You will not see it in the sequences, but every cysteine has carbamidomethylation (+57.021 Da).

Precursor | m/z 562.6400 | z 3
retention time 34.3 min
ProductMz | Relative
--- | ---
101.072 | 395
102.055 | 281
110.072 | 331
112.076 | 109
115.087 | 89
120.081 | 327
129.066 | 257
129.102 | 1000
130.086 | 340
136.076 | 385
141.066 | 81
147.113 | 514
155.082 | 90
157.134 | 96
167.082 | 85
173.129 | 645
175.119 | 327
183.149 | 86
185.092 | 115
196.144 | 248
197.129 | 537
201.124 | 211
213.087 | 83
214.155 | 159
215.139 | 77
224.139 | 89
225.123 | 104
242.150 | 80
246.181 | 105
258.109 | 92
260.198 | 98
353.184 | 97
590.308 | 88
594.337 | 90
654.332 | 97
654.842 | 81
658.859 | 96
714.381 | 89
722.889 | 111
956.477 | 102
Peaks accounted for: y1 at 147.113 | y2 at 260.198 | y10++ at 594.337 | y11++ at 658.859 | y12++ at 722.889 | b2 at 242.150 | y1-H2O at 129.102 | y1-NH3 at 130.086 | y12-NH3++ at 714.381 | b2-H2O at 224.139 | b2-NH3 at 225.123 | b3-NH3 at 353.184 | b10-H2O++ at 590.308 | b11-H2O++ at 654.332 | a1 at 101.072 | a2 at 214.155 | immonium E at 102.055
Matches: {"QIQEVIRQSDQTIK": "probable"}
Chemical formula: C71H124N22O25
Calculated monoisotopic mass: 1684.9108 Da
Intensity explained: 45%
Protein match: Rho GTPase-activating protein 45 (ARHGAP45, Q92619)
Residues: 490-503
Organism: Homo sapiens

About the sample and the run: Taxonomy: Homo sapiens. Sample conditions: material: peripheral blood mononuclear cells; treatment: inflammatory stimulation; extract: cytoplasmic protein fraction; method: Q Exactive, shotgun LC-MS/MS. Cleavage enzyme: trypsin. The technique used to fragment the peptides was HCD.